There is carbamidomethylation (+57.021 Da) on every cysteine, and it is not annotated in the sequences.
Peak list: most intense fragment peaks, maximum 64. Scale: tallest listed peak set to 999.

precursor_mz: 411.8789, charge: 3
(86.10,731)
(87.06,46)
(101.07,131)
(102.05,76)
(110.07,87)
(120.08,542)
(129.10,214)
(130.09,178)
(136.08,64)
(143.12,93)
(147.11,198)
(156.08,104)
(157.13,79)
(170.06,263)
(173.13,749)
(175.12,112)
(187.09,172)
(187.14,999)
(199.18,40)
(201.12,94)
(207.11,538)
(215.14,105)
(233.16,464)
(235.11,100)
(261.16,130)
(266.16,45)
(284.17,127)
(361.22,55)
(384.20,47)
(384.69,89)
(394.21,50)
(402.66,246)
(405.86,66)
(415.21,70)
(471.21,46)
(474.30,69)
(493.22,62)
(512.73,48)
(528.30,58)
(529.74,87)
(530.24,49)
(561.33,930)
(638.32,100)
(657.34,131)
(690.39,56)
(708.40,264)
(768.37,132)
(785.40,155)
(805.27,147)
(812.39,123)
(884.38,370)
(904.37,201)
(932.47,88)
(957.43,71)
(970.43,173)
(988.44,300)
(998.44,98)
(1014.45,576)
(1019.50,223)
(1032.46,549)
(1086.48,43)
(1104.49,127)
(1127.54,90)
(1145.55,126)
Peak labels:
y1	147.11
y2	284.17
y3	415.21
y4	528.30
y5	657.34
y6	785.40
y7	932.47
y8	1019.50
b2	215.14
y1-18	129.10
y1-17	130.09
y2-18	266.16
y6-17	768.37
y6-18^2	384.20
y6-17^2	384.69
a2	187.14
L/I immonium	86.10
Q immonium	101.07
E immonium	102.05
H immonium	110.07
F immonium	120.08
Candidate: TISFQELMHK (very high)
Mods: none | Molecular formula: C55H88N14O16S | Calculated monoisotopic mass: 1232.6223 Da | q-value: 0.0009 | Precursor neutral mass: 1232.615 Da | Order not fixed by the main ion series: T1-I2

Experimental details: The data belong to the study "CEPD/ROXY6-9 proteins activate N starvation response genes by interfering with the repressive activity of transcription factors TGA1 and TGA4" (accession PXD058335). The sample comes from Arabidopsis thaliana. Experimental condition: strain: Col-0; material: root; treatment: biotin 150 µM, 1 h; extract: streptavidin pull-down of biotinylated proteins. Proteolytic enzyme: trypsin. Instrument of acquisition: Q Exactive HF. Charge deconvolution was applied to those fragments whose charge was readable.